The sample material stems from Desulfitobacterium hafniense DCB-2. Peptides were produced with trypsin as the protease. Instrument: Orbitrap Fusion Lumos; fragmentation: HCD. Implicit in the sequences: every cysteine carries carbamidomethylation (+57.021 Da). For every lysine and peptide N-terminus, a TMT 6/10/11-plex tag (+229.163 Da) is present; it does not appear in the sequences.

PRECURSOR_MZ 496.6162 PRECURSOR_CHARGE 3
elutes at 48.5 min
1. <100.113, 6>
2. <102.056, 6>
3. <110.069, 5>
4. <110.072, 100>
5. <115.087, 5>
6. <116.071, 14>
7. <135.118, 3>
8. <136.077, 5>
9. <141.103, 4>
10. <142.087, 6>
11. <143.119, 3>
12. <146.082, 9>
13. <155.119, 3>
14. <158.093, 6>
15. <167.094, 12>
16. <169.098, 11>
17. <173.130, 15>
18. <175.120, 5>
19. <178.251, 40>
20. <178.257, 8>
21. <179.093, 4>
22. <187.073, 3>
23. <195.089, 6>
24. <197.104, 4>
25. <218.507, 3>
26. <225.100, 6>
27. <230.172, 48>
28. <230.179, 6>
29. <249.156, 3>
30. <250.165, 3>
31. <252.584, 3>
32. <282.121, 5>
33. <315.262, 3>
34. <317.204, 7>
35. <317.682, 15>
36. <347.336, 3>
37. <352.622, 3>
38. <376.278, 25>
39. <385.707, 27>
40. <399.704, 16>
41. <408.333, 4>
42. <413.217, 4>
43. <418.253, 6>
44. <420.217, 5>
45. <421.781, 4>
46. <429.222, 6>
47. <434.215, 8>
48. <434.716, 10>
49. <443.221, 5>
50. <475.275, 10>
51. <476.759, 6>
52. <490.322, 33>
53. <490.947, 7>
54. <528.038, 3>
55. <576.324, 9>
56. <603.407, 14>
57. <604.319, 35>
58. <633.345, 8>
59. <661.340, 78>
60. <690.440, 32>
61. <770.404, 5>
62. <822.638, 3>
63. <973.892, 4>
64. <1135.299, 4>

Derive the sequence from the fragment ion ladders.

The precursor ion (m/z 496.6162, charge 3+) has a neutral mass of 1486.827 Da.

Start at 19.018 (water plus a proton) and follow the y series from the C-terminus:
y1 376.278: +357.260 = K(+229.16)
y2 490.322: +114.044 = N
y3 603.407: +113.085 = L/I
y4 690.440: +87.033 = S
Interval from the last y ion to the full peptide (MH+): 797.39 = an unread stretch

Take a proton (1.007) as the start and read the b series from the N-terminus:
b1 317.204: +316.197 = S with the terminal +229.16
b2 418.253: +101.049 = T
b3 475.275: +57.022 = G
b4 604.319: +129.044 = E
b5 661.340: +57.021 = G

Between the cleavages of b 661.340 and y 690.440, by the precursor mass: 137.06 = H

Record: peptide STGEGHSLNK, matched; mass 1486.815 Da, calculated. The ladders do not distinguish L from I.

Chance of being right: 99%
What each peak is:
  376.278 y1
  490.322 y2
  603.407 y3
  690.440 y4
  317.204 b1
  418.253 b2
  475.275 b3
  604.319 b4
  661.340 b5
  399.704 b6(2+)
  443.221 b7(2+)
  434.215 b7-H2O(2+)
  576.324 a4
  633.345 a5
  167.094 int GH-CO
  187.073 int GE
  195.089 int GH
  197.104 int HS-CO
  225.100 int HS
  282.121 int GHS
  102.056 Imm-E
  110.072 Imm-H
  230.172 whole tag